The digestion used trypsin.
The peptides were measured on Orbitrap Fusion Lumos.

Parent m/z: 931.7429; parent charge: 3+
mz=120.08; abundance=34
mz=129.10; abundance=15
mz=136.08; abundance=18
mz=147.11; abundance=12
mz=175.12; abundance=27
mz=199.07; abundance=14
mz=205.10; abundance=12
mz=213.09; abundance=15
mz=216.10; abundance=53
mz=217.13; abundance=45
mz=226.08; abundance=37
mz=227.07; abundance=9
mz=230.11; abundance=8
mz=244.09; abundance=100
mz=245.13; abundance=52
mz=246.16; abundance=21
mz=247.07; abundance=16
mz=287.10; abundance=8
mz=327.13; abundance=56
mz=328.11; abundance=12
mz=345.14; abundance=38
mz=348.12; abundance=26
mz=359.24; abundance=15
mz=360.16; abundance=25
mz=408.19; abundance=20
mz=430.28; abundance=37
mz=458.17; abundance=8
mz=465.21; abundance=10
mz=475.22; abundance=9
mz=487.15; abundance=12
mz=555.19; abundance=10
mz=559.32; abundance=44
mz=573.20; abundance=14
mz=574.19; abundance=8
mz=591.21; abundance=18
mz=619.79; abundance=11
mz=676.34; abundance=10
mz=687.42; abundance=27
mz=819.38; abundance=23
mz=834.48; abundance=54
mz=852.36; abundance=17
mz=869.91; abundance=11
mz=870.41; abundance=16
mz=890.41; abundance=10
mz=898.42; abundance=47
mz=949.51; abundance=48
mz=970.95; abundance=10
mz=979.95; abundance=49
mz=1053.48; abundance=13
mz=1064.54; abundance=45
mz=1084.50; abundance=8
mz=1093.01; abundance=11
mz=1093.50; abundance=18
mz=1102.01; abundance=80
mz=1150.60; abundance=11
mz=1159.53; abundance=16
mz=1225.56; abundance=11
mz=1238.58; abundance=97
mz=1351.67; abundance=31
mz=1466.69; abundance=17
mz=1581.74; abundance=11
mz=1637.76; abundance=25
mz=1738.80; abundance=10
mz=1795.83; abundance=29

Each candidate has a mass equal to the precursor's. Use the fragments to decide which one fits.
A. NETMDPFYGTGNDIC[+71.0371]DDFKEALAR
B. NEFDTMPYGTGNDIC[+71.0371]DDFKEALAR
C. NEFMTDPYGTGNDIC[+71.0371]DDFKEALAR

Option A, NETMDPFYGTGNDIC[+71.0371]DDFKEALAR. Matched b and y ions: 27 for A, 22 for B and 22 for C.

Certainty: 0.90
Peak assignments:
ion	m/z
F immonium	120.08
Y immonium	136.08
y1	175.12
int(DP)	213.09
a2	216.10
int(PF-CO)	217.13
b2-H2O	226.08
b2-NH3	227.07
b2	244.09
int(PF)	245.13
y2	246.16
int(MD)	247.07
int(GND)	287.10
b3-H2O	327.13
b3-NH3	328.11
b3	345.14
int(TMD)	348.12
y3	359.24
int(DPF)	360.16
int(PFY)	408.19
y4	430.28
b4-H2O	458.17
int(PFYG)	465.21
y5	559.32
b5-H2O	573.20
b5-NH3	574.19
b5	591.21
y10²⁺	619.79
y11²⁺	676.34
y6	687.42
y14²⁺	819.38
y7	834.48
y15²⁺	869.91
y15²⁺ iso1	870.41
y16²⁺	898.42
y8	949.51
y17-H2O²⁺	970.95
y17²⁺	979.95
y18²⁺	1053.48
y9	1064.54
y19-H2O²⁺	1093.01
y19-NH3²⁺	1093.50
y19²⁺	1102.01
y20²⁺	1159.53
y10	1238.58
y11	1351.67
y12	1466.69
y14	1637.76
y15	1738.80
y16	1795.83